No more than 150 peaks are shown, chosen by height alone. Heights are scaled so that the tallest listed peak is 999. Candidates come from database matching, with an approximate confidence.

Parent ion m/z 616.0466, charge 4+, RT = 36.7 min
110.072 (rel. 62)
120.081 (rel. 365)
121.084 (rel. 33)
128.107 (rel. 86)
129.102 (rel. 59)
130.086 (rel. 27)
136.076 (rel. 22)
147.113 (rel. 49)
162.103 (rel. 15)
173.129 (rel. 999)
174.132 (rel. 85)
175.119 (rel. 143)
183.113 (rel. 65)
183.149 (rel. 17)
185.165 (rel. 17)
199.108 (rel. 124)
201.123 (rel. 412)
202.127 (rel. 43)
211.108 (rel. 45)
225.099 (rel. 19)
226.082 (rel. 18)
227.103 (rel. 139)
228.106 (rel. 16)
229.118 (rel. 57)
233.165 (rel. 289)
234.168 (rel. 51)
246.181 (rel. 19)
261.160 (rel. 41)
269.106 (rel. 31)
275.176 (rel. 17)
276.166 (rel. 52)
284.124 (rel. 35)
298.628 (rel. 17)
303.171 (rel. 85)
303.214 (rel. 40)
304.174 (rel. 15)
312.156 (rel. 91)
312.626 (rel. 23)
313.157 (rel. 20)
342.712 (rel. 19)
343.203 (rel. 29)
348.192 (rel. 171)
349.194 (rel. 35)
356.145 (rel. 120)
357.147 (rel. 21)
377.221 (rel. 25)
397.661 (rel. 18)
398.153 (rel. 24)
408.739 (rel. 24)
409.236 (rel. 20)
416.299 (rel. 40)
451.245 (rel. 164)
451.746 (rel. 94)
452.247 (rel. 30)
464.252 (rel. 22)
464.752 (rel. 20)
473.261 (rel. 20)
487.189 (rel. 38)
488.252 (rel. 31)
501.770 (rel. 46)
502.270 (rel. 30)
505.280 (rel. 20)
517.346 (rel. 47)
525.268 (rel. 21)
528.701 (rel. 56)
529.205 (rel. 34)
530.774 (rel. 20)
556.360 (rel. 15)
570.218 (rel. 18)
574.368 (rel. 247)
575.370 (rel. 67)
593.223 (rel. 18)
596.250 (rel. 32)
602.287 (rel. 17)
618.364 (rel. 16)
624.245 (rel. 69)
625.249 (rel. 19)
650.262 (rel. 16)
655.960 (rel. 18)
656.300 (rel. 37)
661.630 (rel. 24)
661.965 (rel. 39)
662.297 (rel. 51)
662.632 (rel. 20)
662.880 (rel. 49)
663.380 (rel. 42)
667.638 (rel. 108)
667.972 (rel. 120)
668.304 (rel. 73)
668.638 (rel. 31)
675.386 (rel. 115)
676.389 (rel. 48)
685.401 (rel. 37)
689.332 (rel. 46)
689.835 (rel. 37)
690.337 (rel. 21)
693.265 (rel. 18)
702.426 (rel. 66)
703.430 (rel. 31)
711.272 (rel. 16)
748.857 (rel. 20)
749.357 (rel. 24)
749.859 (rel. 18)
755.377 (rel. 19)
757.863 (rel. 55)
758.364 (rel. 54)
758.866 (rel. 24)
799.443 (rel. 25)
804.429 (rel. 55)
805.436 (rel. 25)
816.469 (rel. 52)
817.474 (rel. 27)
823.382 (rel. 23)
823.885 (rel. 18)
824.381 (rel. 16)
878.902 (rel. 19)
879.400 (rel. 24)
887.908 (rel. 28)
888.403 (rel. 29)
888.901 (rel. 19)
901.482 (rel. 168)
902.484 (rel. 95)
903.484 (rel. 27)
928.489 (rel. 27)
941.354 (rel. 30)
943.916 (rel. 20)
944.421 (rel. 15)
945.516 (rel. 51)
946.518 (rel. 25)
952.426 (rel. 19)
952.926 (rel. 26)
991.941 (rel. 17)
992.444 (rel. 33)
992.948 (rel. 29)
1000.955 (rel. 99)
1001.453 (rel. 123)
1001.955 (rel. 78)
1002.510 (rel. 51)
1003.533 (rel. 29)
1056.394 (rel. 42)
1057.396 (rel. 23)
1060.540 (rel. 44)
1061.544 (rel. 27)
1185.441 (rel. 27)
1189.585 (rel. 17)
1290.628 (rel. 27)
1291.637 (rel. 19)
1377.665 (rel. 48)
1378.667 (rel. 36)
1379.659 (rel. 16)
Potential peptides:
- SIFIPQ(+0.98)EMHSTEDENQGTIKR (confidence 0.99)
Calculated monoisotopic mass: 2460.1591 Da | Taxon: Homo sapiens | Order taken from the database: S1-I2
Interpreted peaks: y1 (175.119), y2 (303.214), y3 (416.299), y4 (517.346), y5 (574.368), y6 (702.426), y7 (816.469), y7(2+) (408.739), y8 (945.516), y8(2+) (473.261), y9 (1060.540), y9(2+) (530.774), y10 (1189.585), y11 (1290.628), y12 (1377.665), y12(2+) (689.332), y13(2+) (757.863), y14(2+) (823.382), y15(2+) (887.908), y16(2+) (952.426), y17(2+) (1000.955), y17(3+) (667.638), b2 (201.123), b3 (348.192), y5-18 (556.360), y6-17 (685.401), y6-18(2+) (342.712), y6-17(2+) (343.203), y7-17 (799.443), y8-17 (928.489), y8-18(2+) (464.252), y13-18(2+) (748.857), y13-17(2+) (749.357), y15-18(2+) (878.902), y15-17(2+) (879.400), y16-17(2+) (943.916), y17-18(2+) (991.941), y17-17(2+) (992.444), b2-18 (183.113), a2 (173.129), int. PQ(+0.98)-28 (199.108), int. HS (225.099), int. PQ(+0.98) (227.103), int. IF-28 (233.165), int. IF (261.160), int. MH (269.106), int. PQ(+0.98)E (356.145), int. PQ(+0.98)EM (487.189), int. PQ(+0.98)EMH (624.245), imm(H) (110.072), imm(F) (120.081), imm(F) M+1 (121.084), a2 M+1 (174.132), b2 M+1 (202.127), int. PQ(+0.98) M+1 (228.106), int. IF-28 M+1 (234.168), b3 M+1 (349.194), int. PQ(+0.98)E M+1 (357.147), y8-18(2+) M+1 (464.752), y5 M+1 (575.370), int. PQ(+0.98)EMH M+1 (625.249), y17(3+) M+1 (667.972), y17(3+) M+2 (668.304), y17(3+) M+3 (668.638), y12(2+) M+1 (689.835), y12(2+) M+2 (690.337), y6 M+1 (703.430), y13-17(2+) M+1 (749.859), y13(2+) M+1 (758.364), y13(2+) M+2 (758.866), y7 M+1 (817.474), y14(2+) M+1 (823.885), y14(2+) M+2 (824.381), y15(2+) M+1 (888.403), y15(2+) M+2 (888.901), y16-17(2+) M+1 (944.421), y8 M+1 (946.518), y16(2+) M+1 (952.926), y17-17(2+) M+1 (992.948), y17(2+) M+1 (1001.453), y17(2+) M+2 (1001.955), y9 M+1 (1061.544), y11 M+1 (1291.637), y12 M+1 (1378.667), y12 M+2 (1379.659)

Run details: organism=Homo sapiens. The digesting enzyme was trypsin. Ion dissociation was performed by HCD.